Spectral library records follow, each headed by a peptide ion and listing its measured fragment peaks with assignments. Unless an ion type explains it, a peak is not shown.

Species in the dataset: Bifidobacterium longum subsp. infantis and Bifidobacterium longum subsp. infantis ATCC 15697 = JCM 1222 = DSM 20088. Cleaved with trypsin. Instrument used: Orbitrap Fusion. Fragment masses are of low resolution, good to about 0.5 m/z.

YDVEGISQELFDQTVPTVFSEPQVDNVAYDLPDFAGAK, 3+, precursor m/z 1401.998
493.2 3 y5
705.4 11 y7
706.3 2 y7 13C
818.4 3 y8
910.5 12 y17(2+)
933.6 4 y9
934.5 2 y9 13C
1018.5 4 y19(2+)
1092.0 19 y20(2+)
1096.6 7 y10
1097.6 4 y10 13C
1167.6 9 y11
1168.6 8 y11 13C
1240.6 100 y23(2+)
1266.6 4 y12
1290.2 7 y24(2+)
1355.2 5 b24(2+)
1380.8 3 y13
1462.2 4 y27(2+)
1495.7 6 y14
1524.8 3 b13
1625.7 4 b14
1626.7 5 b14 13C
1706.9 18 b15-H2O
1724.9 56 b15
1819.9 3 y17
Certainty: almost certain, 99%